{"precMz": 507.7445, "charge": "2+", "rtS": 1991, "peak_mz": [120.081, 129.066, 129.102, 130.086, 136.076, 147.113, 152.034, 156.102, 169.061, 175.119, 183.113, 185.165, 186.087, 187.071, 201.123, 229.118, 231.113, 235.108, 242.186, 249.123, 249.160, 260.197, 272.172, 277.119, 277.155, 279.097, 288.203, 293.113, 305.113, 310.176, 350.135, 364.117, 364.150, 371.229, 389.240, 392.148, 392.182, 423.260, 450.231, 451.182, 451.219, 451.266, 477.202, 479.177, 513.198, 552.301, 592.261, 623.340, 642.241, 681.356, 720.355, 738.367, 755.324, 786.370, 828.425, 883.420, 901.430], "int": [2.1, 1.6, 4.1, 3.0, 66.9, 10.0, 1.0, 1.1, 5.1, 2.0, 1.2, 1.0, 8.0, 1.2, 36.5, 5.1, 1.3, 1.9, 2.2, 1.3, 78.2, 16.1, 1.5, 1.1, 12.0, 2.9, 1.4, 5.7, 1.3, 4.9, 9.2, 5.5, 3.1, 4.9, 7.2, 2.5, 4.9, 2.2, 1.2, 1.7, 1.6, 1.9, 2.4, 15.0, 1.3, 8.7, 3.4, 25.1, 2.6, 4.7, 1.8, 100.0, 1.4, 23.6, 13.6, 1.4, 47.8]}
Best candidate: DIM(+31.99)AEIYK (good, 90%)
Mods: dioxidation on M3
Precursor mass error: +0.5 ppm
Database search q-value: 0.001
Protein: Cathepsin B (CTSB, P07858)
Organism: Homo sapiens
Residues whose order the peaks leave open: none
Identified fragments: 129.10: y(1)-H2O, 130.09: y(1)-NH3, 136.08: imm Y, 147.11: y(1), 201.12: a(2), 229.12: b(2), 310.18: y(2), 364.12: M(+31.99)AE internal, 364.15: a(3), 392.15: b(3), 423.26: y(3), 450.23: y(7)^2, 477.20: IM(+31.99)AE internal, 552.30: y(4), 623.34: y(5), 786.37: y(6)

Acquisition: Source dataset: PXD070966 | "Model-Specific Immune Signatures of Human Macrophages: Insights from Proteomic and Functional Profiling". Sample source (organism): Homo sapiens. Conditions of this sample: material: PBMC-derived macrophages; treatment: IFN-gamma; dose: 10 ng/mL; time: 48 h; medium: RPMI-1640 with 5% human serum and M-CSF. Digestion: trypsin. Spectra were recorded on Orbitrap Exploris 480 using HCD fragmentation.